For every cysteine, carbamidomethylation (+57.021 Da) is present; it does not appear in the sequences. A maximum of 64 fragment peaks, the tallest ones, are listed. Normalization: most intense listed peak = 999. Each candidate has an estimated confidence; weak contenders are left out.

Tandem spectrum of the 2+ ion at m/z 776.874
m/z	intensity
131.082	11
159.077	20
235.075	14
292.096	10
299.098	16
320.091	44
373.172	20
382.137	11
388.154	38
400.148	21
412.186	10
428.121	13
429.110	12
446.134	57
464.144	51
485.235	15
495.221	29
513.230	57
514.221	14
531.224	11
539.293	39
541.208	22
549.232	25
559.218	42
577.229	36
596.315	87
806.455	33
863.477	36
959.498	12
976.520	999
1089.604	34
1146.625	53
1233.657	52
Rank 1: DGM(+15.99)SGLP(+15.99)GPIGPP(+15.99)GPR
Probability correct: 65%
Observed mass: 1551.733 Da
Interpreted peaks:
539.293: y5+
596.315: y6+
806.455: y8+
863.477: y9+
976.520: y10+
1089.604: y11+
1146.625: y12+
1233.657: y13+
320.091: b3+
464.144: b5+
577.229: b6+
959.498: y10-NH3+
400.148: b5-CH4SO+
446.134: b5-H2O+
513.230: b6-CH4SO+
559.218: b6-H2O+
292.096: a3+
549.232: a6+
235.075: internal M(+15.99)S

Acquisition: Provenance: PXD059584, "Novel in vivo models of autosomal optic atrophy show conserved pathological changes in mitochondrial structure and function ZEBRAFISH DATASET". Organism of origin: Danio rerio. The study tests how loss of Opa1, the gene behind autosomal optic atrophy, affects mitochondrial proteins in vivo, using zebrafish opa1 crispant larvae. Heads of opa1 crispant and buffer-injected control larvae at about 123 hours post fertilisation were compared by label-free proteomics. Conditions of this sample: material: larval heads. The proteins were cleaved with trypsin. The experiment used Q Exactive as its mass spectrometer. Peaks come from MaxQuant's processed lists, in which most multiply charged fragments are given as 1+.